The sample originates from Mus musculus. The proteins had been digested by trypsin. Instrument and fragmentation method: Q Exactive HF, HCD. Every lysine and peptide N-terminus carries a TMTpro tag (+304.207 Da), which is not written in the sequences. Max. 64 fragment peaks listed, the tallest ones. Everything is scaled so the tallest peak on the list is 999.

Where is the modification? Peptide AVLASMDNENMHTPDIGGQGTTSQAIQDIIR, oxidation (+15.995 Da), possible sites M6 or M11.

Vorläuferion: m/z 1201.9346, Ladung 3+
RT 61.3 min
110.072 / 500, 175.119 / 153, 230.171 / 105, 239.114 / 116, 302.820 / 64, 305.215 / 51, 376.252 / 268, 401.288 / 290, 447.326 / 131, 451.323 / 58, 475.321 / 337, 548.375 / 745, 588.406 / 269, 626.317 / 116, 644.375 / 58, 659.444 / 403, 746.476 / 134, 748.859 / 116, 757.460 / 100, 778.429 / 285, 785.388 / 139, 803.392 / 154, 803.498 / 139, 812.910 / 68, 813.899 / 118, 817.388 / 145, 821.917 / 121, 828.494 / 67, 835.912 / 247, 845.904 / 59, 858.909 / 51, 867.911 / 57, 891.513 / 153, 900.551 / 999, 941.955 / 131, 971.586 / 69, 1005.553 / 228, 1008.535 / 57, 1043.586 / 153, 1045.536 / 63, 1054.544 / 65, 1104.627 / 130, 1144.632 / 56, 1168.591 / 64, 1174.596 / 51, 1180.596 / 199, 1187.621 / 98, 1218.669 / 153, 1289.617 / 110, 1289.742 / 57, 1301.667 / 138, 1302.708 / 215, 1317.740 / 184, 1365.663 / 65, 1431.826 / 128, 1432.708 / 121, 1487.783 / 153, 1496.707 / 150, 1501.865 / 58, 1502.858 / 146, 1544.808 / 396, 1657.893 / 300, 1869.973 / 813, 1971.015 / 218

The peptide is AVLASM(+15.99)DNENMHTPDIGGQGTTSQAIQDIIR; the site is M6. It is M6, and not M11, that fits b7 at 1008.535 and b10 at 1365.663.

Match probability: 0.99
Explained peaks: 110.07 is imm(H), 175.12 is y1, 239.11 is internal HT, 305.22 is intact tag, 376.25 is b1, 401.29 is y3, 447.33 is a2, 475.32 is b2, 588.41 is b3, 644.38 is y5, 659.44 is b4, 746.48 is b5, 757.46 is y6, 817.39 is b12++, 828.49 is y7, 858.91 is b13-H2O++, 867.91 is b13++, 1008.54 is b7, 1043.59 is y9, 1045.54 is y20-H2O++, 1054.54 is y20++, 1144.63 is y10, 1180.60 is p-CH4SO+++, 1187.62 is b9-CH4SO, 1289.62 is y24-H2O++, 1301.67 is b10-CH4SO, 1302.71 is y12, 1365.66 is b10, 1432.71 is b11-CH4SO, 1487.78 is y14, 1496.71 is b11, 1544.81 is y15, 1657.89 is y16, 1869.97 is y18, 1971.02 is y19